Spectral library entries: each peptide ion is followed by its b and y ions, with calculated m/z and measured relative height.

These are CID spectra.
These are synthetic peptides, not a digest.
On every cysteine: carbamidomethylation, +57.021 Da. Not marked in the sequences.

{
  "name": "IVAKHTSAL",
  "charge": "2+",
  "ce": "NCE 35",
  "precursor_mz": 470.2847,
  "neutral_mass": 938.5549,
  "moz": [203.139,213.160,284.197,290.171,325.703,364.208,369.219,391.219,404.737,412.292,413.743,528.278,549.351,650.398,656.373,727.410,737.430,808.468,826.478],
  "height": [7,33,4,2,3,34,8,8,52,3,42,8,2,9,9,100,10,4,6],
  "annotation": ["y2","b2","b3","y3","b6++","y7++","b7++","y4","b8++","b4","y8++","y5","b5","b6","y6","y7","b7","b8","y8"]
}

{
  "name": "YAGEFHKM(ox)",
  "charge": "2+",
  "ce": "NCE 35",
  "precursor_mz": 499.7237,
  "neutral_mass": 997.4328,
  "moz": [166.053,235.108,289.641,292.129,294.148,382.673,417.201,418.192,421.172,431.207,568.240,578.276,705.299,707.318,764.340,833.394,835.377],
  "height": [10,37,5,7,22,88,4,55,12,21,3,41,24,8,100,24,16],
  "annotation": ["y1","b2","y4++","b3","y2","y6++","b7++","y7++","b4","y3","b5","y4","b6","y5","y6","b7","y7"]
}

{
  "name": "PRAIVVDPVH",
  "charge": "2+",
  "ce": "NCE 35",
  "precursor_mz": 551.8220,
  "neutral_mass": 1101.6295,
  "moz": [156.077,254.161,255.145,318.713,352.198,376.227,424.753,438.282,467.225,537.351,566.293,636.419,665.362,751.446,848.499,849.483,947.567],
  "height": [5,1,2,1,37,2,2,2,5,2,1,8,2,100,2,3,67],
  "annotation": ["y1","b2","y2","b6++","y3","b7++","b8++","b4","y4","b5","y5","b6","y6","b7","b8","y8","b9"]
}

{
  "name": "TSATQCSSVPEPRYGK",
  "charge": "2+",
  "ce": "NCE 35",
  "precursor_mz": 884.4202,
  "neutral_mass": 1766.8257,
  "moz": [367.198,489.230,523.299,620.352,640.309,649.261,701.325,704.338,749.394,754.862,790.380,811.367,823.325,833.896,846.447,922.393,945.515,1032.547,1119.579,1148.489,1279.610,1401.643,1407.669,1564.706],
  "height": [1,2,1,48,1,1,2,2,3,6,8,2,1,2,100,6,9,8,10,6,10,2,3,1],
  "annotation": ["y3","b5","y4","y5","y11++","b6","b13++","y12++","y6","y13++","y14++","b15++","b8","y15++","y7","b9","y8","y9","y10","b11","y11","b13","y12","b14"]
}

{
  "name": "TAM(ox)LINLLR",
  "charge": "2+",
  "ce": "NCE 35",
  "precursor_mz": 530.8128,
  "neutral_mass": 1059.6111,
  "moz": [173.092,175.119,288.203,314.711,320.127,371.253,401.287,433.212,444.770,480.289,515.330,546.296,628.414,660.339,741.498,773.423,886.507,888.534],
  "height": [3,7,14,2,10,13,10,18,100,11,41,13,36,6,32,10,9,23],
  "annotation": ["b2","y1","y2","y5++","b3","y6++","y3","b4","y7++","y8++","y4","b5","y5","b6","y6","b7","b8","y7"]
}

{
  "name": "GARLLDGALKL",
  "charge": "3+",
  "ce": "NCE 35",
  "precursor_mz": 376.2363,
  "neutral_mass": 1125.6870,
  "moz": [129.066,132.102,187.144,199.629,222.663,251.173,256.171,260.197,285.167,308.687,313.685,342.195,365.229,373.281,398.251,434.256,444.318,498.303,499.821,501.340,511.335,616.366,626.362,683.383,867.505],
  "height": [64,18,11,7,11,57,86,43,7,75,100,21,7,46,14,4,29,39,18,79,64,57,43,7,11],
  "annotation": ["b2","y1","y3++","b4++","y4++","y5++","b5++","y2","b3","y6++","b6++","b7++","y7++","y3","b4","b9++","y4","b10++","y9++","y5","b5","y6","b6","b7","b9"]
}

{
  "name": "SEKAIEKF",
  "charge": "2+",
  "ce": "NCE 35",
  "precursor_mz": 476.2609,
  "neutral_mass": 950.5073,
  "moz": [166.086,217.082,294.181,304.176,345.177,368.224,393.721,416.214,423.224,432.745,529.298,536.308,607.345,658.341,735.440,786.436],
  "height": [89,24,36,2,11,81,25,33,24,9,43,35,76,100,56,49],
  "annotation": ["y1","b2","y2","y5++","b3","y6++","b7++","b4","y3","y7++","b5","y4","y5","b6","y6","b7"]
}

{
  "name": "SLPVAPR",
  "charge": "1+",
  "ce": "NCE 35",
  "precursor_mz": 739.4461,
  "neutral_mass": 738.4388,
  "moz": [272.172,298.176,343.209,397.245,442.277,468.282,539.330,565.334,652.414],
  "height": [55,14,20,17,9,37,100,5,10],
  "annotation": ["y2","b3","y3","b4","y4","b5","y5","b6","y6"]
}